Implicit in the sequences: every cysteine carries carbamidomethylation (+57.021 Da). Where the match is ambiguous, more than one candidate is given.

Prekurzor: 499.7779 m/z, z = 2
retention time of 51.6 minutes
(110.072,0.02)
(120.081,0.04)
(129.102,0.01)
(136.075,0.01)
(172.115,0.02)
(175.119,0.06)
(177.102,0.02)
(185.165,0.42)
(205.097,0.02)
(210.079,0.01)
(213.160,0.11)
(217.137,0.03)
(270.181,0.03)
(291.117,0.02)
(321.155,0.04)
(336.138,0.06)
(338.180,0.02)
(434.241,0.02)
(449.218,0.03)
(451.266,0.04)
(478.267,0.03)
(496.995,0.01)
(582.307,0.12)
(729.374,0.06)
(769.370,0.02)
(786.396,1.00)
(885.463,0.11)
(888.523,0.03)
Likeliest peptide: LVGFMLYR
How sure: very strong
Mods: none; Formula: C48H75N11O10S; Precursor error: -0.7 ppm; Intensity explained: 92%; Source protein: Syndecan-1 (SDC1, P18827); Precursor neutral mass: 997.541 Da
What each peak is:
immonium F	120.081
immonium Y	136.075
y1	175.119
GF-CO internal	177.102
a2	185.165
GF internal	205.097
b2	213.160
b3	270.181
y2-NH3	321.155
GFM internal	336.138
y2	338.180
y3-NH3	434.241
GFML internal	449.218
y3	451.266
y4	582.307
y5	729.374
y6-NH3	769.370
y6	786.396
y7	885.463

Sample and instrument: The biological source of the sample is Homo sapiens. Fragmentation | HCD.